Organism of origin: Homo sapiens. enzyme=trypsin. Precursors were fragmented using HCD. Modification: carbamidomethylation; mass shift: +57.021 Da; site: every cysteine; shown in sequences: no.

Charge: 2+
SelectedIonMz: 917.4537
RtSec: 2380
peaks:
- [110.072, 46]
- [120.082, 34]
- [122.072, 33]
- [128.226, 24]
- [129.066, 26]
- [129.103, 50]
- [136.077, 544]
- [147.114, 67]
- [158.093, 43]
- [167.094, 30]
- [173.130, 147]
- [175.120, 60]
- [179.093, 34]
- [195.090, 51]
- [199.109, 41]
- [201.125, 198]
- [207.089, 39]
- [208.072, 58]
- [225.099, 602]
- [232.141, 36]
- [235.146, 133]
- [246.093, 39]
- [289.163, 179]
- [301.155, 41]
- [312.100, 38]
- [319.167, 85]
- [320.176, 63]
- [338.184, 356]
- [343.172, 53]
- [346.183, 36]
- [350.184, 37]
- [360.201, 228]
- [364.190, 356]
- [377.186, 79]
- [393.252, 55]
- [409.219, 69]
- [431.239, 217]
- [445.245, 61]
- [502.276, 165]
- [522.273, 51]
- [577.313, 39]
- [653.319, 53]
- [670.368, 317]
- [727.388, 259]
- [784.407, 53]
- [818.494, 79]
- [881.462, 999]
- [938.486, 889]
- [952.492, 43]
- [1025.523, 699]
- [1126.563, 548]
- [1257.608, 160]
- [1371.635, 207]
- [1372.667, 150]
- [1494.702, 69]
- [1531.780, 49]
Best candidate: SLYVNMTSGPGGPAAAAGGR
Confidence: 99%
Runners-up: n/a
Formula: C77H124N24O26S; Precursor mass error: +4.9 ppm; Bond coverage: 16 of 19; Source protein: Protein-L-histidine N-pros-methyltransferase (METTL9, Q9H1A3); Protein positions: 31-50; Taxon: Homo sapiens; Order taken from the database: S1-L2, V4-N5, P13-A14
Peak annotations:
129.066	internal-AG
136.077	Imm-Y
158.093	y1-NH3+
173.130	a2+
175.120	y1+
201.125	b2+
232.141	y2+
246.093	internal-NM
289.163	y3+
343.172	y4-NH3+
346.183	b3-H2O+
360.201	y4+
364.190	b3+
377.186	internal-YVN
431.239	y5+
445.245	b4-H2O+
502.276	y6+
670.368	y8+
727.388	y9+
784.407	y10+
881.462	y11+
938.486	y12+
1025.523	y13+
1126.563	y14+
1257.608	y15+